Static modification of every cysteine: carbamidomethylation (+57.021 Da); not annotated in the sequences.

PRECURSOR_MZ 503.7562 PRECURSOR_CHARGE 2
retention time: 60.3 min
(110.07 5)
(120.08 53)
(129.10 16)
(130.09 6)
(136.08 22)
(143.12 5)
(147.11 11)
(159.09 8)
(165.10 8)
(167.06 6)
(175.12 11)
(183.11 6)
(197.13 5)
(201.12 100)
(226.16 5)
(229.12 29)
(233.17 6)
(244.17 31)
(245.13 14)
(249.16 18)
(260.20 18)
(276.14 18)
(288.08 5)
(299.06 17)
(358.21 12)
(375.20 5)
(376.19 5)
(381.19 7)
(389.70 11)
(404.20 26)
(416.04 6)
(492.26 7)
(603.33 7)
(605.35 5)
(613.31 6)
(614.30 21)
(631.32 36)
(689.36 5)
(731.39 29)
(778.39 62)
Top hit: DLFQVCPK
Estimated probability: 99%
Modified residues: only the fixed ones
Formula: C45H71N11O13S
Theoretical neutral mass: 1005.4954 Da
Precursor mass error: +2.5 ppm
Intensity explained: 66%
Bond coverage: 5 of 7
Source protein: GPI-anchor transamidase (Pigk, A0A8C2LJB6)
Protein positions: 270-277
Measured neutral mass: 1005.498 Da
Labelled peaks:
m/z 147.11: y1
m/z 244.17: y2
m/z 404.20: y3
m/z 631.32: y5
m/z 778.39: y6
m/z 389.70: y6++
m/z 229.12: b2
m/z 376.19: b3
m/z 129.10: y1-H2O
m/z 130.09: y1-NH3
m/z 226.16: y2-H2O
m/z 614.30: y5-NH3
m/z 381.19: y6-NH3++
m/z 201.12: a2
m/z 276.14: int. FQ
m/z 375.20: int. FQV
m/z 120.08: immonium F

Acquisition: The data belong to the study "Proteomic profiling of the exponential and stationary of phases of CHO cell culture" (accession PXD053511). Species: Cricetulus griseus. Sample conditions: strain: CHO-K1GS (non-antibody producing); material: cell pellet; medium: CD FortiCHO with 4 mM L-glutamine; treatment: cycloheximide before harvest; dose: 100 µg/ml for 5 min; time: 96 h (exponential phase). The digesting enzyme was trypsin. Setup: Orbitrap Eclipse, HCD.